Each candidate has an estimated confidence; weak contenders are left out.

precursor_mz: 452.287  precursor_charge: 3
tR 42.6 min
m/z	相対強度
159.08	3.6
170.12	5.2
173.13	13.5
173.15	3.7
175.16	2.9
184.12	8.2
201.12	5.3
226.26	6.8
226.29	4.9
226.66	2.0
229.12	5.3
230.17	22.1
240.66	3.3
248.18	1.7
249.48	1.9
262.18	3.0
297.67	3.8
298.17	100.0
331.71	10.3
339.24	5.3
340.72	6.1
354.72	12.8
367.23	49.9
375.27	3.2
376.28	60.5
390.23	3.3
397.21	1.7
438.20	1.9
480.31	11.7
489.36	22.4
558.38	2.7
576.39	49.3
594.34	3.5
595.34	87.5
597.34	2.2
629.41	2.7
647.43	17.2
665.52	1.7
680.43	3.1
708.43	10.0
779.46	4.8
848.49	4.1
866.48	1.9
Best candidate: [+229.1629]-HLDLASLK[+229.1629] (0.99)
Share of listed intensity explained: 88%
Bond coverage: 7 of 7
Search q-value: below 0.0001
Species: Homo sapiens
Neutral mass: 1353.839 Da
Order taken from the database: none
Assigned peaks:
298.17 → b3++
595.34 → b3+
376.28 → y1+
367.23 → b1+
576.39 → y3+
489.36 → y2+
230.17 → tag ion
647.43 → y4+
173.13 → SL-CO internal
354.72 → b4++
480.31 → b2+
708.43 → b4+
184.12 → b1++
229.12 → LD internal
201.12 → SL internal
339.24 → a1+
779.46 → b5+
848.49 → b6-H2O+
159.08 → AS internal
390.23 → b5++
240.66 → b2++
680.43 → a4+
558.38 → y3-H2O+
629.41 → y4-H2O+

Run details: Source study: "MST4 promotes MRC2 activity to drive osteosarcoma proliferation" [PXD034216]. Organism of origin: Homo sapiens. Recorded for this sample: strain: SaOS-2; material: osteosarcoma cells; tmt mix: MST4 overexpression and empty vector control, three replicates each. Enzyme used for proteolysis: trypsin. Fragmentation was carried out by HCD, with Orbitrap Fusion as the instrument.